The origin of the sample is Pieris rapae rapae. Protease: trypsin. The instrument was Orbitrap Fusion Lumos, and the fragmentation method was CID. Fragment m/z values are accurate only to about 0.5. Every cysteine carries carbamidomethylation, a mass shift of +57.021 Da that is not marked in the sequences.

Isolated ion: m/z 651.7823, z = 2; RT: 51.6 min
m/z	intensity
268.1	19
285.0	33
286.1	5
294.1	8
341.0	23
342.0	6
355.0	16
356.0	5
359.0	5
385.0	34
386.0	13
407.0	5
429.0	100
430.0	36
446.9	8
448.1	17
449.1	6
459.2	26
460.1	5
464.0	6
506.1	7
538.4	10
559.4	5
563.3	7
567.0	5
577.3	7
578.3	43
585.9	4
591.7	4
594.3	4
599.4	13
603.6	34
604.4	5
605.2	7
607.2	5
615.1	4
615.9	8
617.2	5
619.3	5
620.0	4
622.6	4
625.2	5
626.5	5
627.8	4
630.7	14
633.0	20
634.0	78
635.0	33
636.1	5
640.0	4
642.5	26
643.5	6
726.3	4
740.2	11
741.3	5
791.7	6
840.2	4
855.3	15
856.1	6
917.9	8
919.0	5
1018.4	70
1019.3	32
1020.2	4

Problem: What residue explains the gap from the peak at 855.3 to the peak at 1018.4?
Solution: They sit 163.1 apart, and that matches tyrosine (Y) (residue mass 163.1).

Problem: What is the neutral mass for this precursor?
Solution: By the relation M = (m/z − 1.00728) × 2, M is 1301.550 Da.

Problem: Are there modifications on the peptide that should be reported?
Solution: None to report.

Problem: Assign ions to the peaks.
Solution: 268.1 [b2-NH3], 285.0 [b2], 448.1 [b3], 449.1 [b3 iso1], 464.0 [y3], 577.3 [y4], 578.3 [y8++], 642.5 [precursor-H2O++], 726.3 [b5], 740.2 [y5], 741.3 [y5 iso1], 855.3 [y6], 856.1 [y6 iso1], 1018.4 [y7], 1019.3 [y7 iso1]

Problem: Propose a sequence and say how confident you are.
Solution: FHYDYICER, probability 0.99